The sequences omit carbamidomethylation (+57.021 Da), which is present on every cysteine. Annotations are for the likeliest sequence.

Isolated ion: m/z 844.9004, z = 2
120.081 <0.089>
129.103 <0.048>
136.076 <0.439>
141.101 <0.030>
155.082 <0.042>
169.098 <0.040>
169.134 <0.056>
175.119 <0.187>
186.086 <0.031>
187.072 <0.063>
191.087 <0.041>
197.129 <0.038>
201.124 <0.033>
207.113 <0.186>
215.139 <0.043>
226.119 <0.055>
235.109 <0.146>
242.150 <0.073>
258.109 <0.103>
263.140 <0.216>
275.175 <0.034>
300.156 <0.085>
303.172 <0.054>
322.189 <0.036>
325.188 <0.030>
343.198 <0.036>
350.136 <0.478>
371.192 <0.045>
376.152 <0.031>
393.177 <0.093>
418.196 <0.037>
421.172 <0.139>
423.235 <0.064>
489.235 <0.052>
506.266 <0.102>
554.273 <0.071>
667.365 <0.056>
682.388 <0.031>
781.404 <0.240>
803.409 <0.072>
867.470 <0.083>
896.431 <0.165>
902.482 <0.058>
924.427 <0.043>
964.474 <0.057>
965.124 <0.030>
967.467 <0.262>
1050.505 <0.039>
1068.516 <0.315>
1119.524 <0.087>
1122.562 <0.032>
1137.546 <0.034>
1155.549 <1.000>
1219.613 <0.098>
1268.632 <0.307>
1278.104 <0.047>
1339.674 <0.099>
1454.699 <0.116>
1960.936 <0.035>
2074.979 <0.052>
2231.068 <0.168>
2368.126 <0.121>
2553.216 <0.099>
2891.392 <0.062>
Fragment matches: 120.081 (F immonium); 136.076 (Y immonium); 175.119 (y1); 187.072 (int(AD)); 201.124 (int(LS)); 207.113 (a2); 235.109 (b2); 258.109 (int(ADA)); 300.156 (int(DAL)); 322.189 (y2); 350.136 (b3); 371.192 (int(ADAL)); 393.177 (a4); 421.172 (b4); 423.235 (y3); 554.273 (y4); 667.365 (y5); 781.404 (y6); 896.431 (y7); 967.467 (y8); 1050.505 (y9-H2O); 1068.516 (y9); 1137.546 (y10-H2O); 1155.549 (y10); 1268.632 (y11); 1339.674 (y12); 1454.699 (y13)
Match: YADALSTADNIMTFR - 99%
PTMs: none
Elemental formula: C73H113N19O25S
Monoisotopic mass: 1687.7876 Da
Mass error: -0.8 ppm
Share of listed intensity explained: 68%
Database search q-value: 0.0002
Source protein: Glutamine synthetase 2 (glnA2, A0ABY3Z964)
Position in protein: 199-213
Taxon: Streptomyces rimosus
Observed mass: 1687.786 Da

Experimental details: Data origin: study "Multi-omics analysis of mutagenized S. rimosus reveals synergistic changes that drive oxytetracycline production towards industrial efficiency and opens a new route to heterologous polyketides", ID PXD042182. Sample species: Streptomyces rimosus subsp. rimosus. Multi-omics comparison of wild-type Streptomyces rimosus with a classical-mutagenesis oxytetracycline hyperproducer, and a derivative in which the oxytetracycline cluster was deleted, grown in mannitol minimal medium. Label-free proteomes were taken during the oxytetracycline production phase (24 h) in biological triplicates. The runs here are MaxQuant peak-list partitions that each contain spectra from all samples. Sample conditions: material: cells. Protease: trypsin. Measured on Q Exactive HF. Processing: isotope clusters collapsed and converted to charge 1; other peaks left as measured.